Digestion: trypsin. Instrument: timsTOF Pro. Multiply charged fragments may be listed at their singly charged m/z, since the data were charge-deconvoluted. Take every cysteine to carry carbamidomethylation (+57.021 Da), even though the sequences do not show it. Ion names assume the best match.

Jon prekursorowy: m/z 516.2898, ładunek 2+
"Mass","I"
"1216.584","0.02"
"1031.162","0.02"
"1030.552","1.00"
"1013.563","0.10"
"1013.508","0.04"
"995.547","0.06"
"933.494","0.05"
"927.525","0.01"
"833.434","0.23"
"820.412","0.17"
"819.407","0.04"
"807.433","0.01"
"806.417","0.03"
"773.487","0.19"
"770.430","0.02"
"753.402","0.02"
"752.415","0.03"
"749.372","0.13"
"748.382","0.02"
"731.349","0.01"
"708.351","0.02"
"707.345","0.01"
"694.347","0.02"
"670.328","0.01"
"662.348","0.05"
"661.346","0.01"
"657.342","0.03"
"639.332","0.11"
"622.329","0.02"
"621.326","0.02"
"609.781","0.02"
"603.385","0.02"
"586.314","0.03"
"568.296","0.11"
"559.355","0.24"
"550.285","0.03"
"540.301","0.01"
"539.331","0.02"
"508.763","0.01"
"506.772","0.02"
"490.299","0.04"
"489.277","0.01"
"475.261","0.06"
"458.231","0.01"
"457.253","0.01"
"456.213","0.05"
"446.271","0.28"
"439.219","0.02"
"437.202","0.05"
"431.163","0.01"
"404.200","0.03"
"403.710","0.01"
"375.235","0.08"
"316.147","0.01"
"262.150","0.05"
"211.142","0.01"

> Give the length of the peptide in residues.
Residue count: 8.

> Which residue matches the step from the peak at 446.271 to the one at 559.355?
A gap of 113.084 fits leucine or isoleucine (L/I), residue mass 113.084.

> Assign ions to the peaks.
y2 at 262.150; y3 at 375.235; y4 at 446.271; y5 at 559.355; b4-H2O at 568.296; b4 at 586.314; b5-H2O at 639.332; b5 at 657.342; b6-H2O at 752.415; b6-NH3 at 753.402; b6 at 770.430; y6 at 773.487

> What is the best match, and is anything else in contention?
1. EEK(+86.04)LAISR [probable, 90%]